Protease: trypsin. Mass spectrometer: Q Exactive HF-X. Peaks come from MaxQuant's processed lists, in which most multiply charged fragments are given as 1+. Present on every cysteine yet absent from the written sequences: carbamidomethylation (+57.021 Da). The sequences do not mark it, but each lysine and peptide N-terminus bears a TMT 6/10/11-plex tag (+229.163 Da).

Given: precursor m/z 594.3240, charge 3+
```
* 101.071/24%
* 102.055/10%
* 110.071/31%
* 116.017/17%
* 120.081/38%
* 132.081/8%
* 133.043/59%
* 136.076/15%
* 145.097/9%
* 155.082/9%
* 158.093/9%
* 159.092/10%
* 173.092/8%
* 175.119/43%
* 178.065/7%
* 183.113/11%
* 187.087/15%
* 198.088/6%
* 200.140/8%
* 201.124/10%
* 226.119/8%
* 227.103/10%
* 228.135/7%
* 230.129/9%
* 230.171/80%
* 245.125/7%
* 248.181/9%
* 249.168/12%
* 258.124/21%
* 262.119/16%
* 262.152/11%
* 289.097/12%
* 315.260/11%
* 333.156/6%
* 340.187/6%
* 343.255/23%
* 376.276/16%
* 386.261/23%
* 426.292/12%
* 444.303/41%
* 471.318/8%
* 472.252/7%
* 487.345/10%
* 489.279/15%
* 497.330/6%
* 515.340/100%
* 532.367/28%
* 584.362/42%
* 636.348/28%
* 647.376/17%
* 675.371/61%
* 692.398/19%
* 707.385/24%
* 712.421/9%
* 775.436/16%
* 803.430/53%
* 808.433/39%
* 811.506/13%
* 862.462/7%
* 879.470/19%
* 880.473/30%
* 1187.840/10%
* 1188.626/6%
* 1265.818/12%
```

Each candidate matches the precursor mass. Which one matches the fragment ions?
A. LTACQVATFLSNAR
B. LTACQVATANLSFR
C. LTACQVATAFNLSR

C fits best. Ion matches (b and y): 9 for A, 10 for B and 12 for C.

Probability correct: 99%
Peak annotations: 101.07 (Imm-Q); 120.08 (Imm-F); 133.04 (Imm-C(cam)); 145.10 (internal TA-CO); 155.08 (internal TA-H2O); 158.09 (y1-NH3+); 173.09 (internal TA); 175.12 (y1+); 183.11 (internal LS-H2O); 200.14 (internal QV-CO); 201.12 (internal LS); 228.14 (internal QV); 230.17 (intact tag); 245.13 (y2-NH3+); 262.12 (internal FN); 262.15 (y2+); 289.10 (internal CQ); 315.26 (a1+); 333.16 (internal AFN); 343.26 (b1+); 426.29 (b2-H2O+); 444.30 (b2+); 472.25 (y4-NH3+); 487.35 (a3+); 489.28 (y4+); 497.33 (b3-H2O+); 515.34 (b3+); 636.35 (y5+); 647.38 (a4+); 675.37 (b4+); 707.39 (y6+); 775.44 (a5+); 803.43 (b5+); 808.43 (y7+); 879.47 (y8+)